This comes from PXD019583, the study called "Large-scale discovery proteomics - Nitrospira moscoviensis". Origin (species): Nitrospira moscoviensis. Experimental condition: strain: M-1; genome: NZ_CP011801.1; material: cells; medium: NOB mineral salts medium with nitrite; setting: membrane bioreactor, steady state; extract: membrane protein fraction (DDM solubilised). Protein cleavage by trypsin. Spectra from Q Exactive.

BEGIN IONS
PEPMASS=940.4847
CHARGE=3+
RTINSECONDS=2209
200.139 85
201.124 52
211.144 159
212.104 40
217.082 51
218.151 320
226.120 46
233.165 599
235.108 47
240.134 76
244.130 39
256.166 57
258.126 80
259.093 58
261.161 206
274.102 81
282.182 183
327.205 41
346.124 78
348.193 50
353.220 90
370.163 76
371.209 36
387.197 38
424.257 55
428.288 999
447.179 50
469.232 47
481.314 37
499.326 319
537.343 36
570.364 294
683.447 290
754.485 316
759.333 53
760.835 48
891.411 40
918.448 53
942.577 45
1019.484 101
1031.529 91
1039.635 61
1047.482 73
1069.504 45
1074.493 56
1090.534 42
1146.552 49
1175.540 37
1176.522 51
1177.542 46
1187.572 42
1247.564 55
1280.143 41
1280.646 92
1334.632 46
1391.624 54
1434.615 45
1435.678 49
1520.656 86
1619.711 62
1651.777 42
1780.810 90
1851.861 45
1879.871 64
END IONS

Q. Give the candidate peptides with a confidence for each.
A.
* LFSGEAEERPAFTSEEVWALAAPIAK (very strong, 99%)

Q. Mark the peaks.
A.
  428.288 y4
  233.165 a2
  218.151 y2
  499.326 y5
  754.485 y8
  570.364 y6
  683.447 y7
  261.161 b2
  282.182 int API
  211.144 int PI
  1019.484 b9
  1280.646 y24++ isotope
  353.220 int LAAP
  1780.810 b16
  200.139 y2-H2O
  258.126 int WA
  346.124 int SEE
  240.134 int AAP
  1879.871 b17
  1039.635 y10
  259.093 int EE
  256.166 int ALA
  201.124 y2-NH3
  217.082 int SE
  348.193 b3
  1435.678 b13
  235.108 int FS
  1334.632 b12
  1187.572 b11
  1651.777 b15
  327.205 int ALAA
  1280.143 y24++
  371.209 int WAL

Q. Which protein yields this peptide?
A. Lipoprotein (NITMOv2_2118, A0A0K2GC55), residues 83 to 108.